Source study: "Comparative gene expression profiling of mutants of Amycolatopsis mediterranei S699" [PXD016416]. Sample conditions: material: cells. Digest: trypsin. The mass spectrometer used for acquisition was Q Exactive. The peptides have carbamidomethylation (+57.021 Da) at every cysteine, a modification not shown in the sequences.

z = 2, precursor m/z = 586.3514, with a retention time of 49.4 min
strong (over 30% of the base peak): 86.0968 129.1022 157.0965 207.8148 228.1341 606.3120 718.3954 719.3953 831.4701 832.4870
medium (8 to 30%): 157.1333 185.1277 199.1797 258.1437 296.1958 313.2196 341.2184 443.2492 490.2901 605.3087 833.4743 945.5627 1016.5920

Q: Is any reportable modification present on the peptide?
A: Nope.

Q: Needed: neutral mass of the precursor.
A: Neutral mass: 1170.688 Da; formula: (m/z − 1.00728) × 2.

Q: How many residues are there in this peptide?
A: 11 residues.

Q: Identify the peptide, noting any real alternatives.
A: {"GVALLIDTIEK": "confident"}

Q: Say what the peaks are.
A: 490.2901 is y4 | 605.3087 is y5 | 718.3954 is y6 | 831.4701 is y7 | 157.0965 is b2 | 228.1341 is b3 | 341.2184 is b4 | 258.1437 is y2-H2O | 129.1022 is a2 | 313.2196 is a4 | 157.1333 is internal AL-CO | 185.1277 is internal AL | 443.2492 is internal LIDT | 86.0968 is L/I immonium

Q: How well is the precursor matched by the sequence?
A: The calculated value is m/z 586.3503, and the resulting error is +1.9 ppm.

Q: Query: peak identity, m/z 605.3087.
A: The m/z 605.3087 peak is y5, meaning the last 5 residues (DTIEK), charge 1+.